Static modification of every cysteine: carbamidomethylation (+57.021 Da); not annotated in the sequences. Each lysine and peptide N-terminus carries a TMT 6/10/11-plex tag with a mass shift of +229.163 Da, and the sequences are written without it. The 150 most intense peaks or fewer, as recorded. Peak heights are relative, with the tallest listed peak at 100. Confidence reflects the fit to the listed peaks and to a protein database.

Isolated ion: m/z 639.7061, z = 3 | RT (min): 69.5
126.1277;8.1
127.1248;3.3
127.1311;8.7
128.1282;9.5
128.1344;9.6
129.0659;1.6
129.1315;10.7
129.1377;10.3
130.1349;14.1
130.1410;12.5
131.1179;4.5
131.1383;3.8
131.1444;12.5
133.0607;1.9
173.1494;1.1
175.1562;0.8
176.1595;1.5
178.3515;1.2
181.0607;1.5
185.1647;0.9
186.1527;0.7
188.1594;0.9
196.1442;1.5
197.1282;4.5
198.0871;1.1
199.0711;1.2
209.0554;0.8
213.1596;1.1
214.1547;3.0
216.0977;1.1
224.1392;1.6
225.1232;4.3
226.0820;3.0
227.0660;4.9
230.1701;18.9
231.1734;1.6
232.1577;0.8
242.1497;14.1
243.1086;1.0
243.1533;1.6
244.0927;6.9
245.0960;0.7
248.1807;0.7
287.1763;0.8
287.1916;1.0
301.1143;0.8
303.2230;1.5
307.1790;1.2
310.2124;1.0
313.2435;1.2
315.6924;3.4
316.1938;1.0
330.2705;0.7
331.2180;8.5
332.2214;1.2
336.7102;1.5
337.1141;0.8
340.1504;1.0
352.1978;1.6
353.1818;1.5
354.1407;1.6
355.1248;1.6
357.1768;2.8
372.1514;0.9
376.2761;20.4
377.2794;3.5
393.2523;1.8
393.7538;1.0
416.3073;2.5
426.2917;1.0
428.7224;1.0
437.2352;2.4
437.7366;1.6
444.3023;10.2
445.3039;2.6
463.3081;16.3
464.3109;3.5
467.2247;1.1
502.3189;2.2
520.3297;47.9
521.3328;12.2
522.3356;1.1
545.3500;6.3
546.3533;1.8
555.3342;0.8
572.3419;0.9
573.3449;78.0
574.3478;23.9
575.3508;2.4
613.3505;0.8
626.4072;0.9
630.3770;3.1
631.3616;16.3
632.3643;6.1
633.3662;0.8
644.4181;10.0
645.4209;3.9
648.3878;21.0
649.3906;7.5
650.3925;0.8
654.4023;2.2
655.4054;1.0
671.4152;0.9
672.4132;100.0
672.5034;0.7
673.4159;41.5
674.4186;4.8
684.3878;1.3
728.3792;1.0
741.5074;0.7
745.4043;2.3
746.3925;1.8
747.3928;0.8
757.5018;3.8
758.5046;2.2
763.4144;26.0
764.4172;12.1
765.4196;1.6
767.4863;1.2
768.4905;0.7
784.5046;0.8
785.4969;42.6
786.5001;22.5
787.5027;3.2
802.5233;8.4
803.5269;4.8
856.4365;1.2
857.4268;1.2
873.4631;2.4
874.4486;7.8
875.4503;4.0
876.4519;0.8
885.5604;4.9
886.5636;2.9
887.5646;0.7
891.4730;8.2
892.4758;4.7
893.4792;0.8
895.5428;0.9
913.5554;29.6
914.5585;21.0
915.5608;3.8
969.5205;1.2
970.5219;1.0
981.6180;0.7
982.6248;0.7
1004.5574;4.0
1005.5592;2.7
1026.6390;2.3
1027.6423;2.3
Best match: TIEVLQLQDQGSK, 99%
PTMs: only the fixed ones; Chemical formula: C78[13C]8H147N19[15N]2O27; Calculated mass: 1916.0984 Da; Precursor mass error: -1.0 ppm; Explained intensity: 91%; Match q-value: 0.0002; Order not fixed by the main ion series: none
Annotated peaks: reporter = 126.1277, reporter = 127.1248, reporter = 127.1311, reporter = 128.1282, reporter = 128.1344, reporter = 129.1315, reporter = 129.1377, reporter = 130.1349, reporter = 130.1410, reporter = 131.1383, reporter = 131.1444, internal VL-CO = 185.1647, internal VL = 213.1596, internal LQ-CO = 214.1547, internal QD-CO = 216.0977, whole tag = 230.1701, whole tag+i = 231.1734, y2^2 = 232.1577, internal LQ = 242.1497, internal LQ+i = 243.1533, internal QD = 244.0927, internal QD+i = 245.0960, internal DQG = 301.1143, a1 = 303.2230, y4-H2O^2 = 315.6924, y4-H2O^2+i = 316.1938, b1 = 331.2180, b1+i = 332.2214, internal LQD = 357.1768, internal QDQ = 372.1514, y1 = 376.2761, y1+i = 377.2794, a2 = 416.3073, b2-H2O = 426.2917, y6-H2O^2 = 437.2352, y6-H2O^2+i = 437.7366, b2 = 444.3023, b2+i = 445.3039, y2 = 463.3081, y2+i = 464.3109, y3-H2O = 502.3189, y3 = 520.3297, y3+i = 521.3328, y3+2i = 522.3356, a3 = 545.3500, a3+i = 546.3533, b3-H2O = 555.3342, b3 = 573.3449, b3+i = 574.3478, b3+2i = 575.3508, y4-H2O = 630.3770, y4-NH3 = 631.3616, y4-NH3+i = 632.3643, y4-NH3+2i = 633.3662, a4 = 644.4181, a4+i = 645.4209, y4 = 648.3878, y4+i = 649.3906, y4+2i = 650.3925, b4-H2O = 654.4023, b4-H2O+i = 655.4054, b4 = 672.4132, b4+i = 673.4159, b4+2i = 674.4186, y5-H2O = 745.4043, y5-NH3 = 746.3925, y5-NH3+i = 747.3928, a5 = 757.5018, a5+i = 758.5046, y5 = 763.4144, y5+i = 764.4172, y5+2i = 765.4196, b5-H2O = 767.4863, b5-H2O+i = 768.4905, b5 = 785.4969, b5+i = 786.5001, b5+2i = 787.5027, y6-H2O = 873.4631, y6-NH3 = 874.4486, y6-NH3+i = 875.4503, y6-NH3+2i = 876.4519, a6 = 885.5604, a6+i = 886.5636, a6+2i = 887.5646, y6 = 891.4730, y6+i = 892.4758, y6+2i = 893.4792, b6-H2O = 895.5428, b6 = 913.5554, b6+i = 914.5585, b6+2i = 915.5608, y7 = 1004.5574, y7+i = 1005.5592, b7 = 1026.6390, b7+i = 1027.6423

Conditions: The study covers Homo sapiens and Mus musculus. Experimental condition: material: patient-derived xenograft tumor; clinical group: ER-positive breast cancer; fraction: 05. Digested with trypsin. Instrument: LTQ Orbitrap (fragmentation by HCD).